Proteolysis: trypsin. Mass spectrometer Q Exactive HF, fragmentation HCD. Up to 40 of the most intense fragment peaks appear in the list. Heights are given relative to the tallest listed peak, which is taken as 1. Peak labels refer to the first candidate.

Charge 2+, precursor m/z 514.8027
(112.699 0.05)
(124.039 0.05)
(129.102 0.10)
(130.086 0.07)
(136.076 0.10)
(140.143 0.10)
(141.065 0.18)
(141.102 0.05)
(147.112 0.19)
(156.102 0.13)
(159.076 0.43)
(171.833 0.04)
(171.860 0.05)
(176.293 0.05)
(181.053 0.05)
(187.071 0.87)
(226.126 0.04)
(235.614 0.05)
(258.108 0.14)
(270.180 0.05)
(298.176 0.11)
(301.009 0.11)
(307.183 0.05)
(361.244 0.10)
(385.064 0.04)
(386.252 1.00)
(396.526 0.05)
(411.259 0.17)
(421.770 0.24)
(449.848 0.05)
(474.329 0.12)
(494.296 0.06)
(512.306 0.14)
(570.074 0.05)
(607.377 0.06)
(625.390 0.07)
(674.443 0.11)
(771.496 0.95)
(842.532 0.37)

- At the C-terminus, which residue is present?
  Lysine, symbol K.

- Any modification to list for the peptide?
  Modified: yes (lactylation on K5).

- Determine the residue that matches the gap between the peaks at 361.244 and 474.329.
  Measured gap 113.085 versus residue mass 113.084: a match to leucine or isoleucine (L/I).

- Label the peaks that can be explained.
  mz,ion
147.112,y1
361.244,y3
474.329,y4
674.443,y5
771.496,y6
386.252,y6++
842.532,y7
421.770,y7++
187.071,b2
258.108,b3
129.102,y1-H2O
130.086,y1-NH3
159.076,a2
270.180,internal PK[+72.0211]-CO
298.176,internal PK[+72.0211]
411.259,internal PK[+72.0211]L
512.306,internal PK[+72.0211]LT
625.390,internal PK[+72.0211]LTL

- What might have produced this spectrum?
  GEAPK[+72.0211]LTLK (fairly high)

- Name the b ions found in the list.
  b2 and b3.

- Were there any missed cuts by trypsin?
  Count: 0.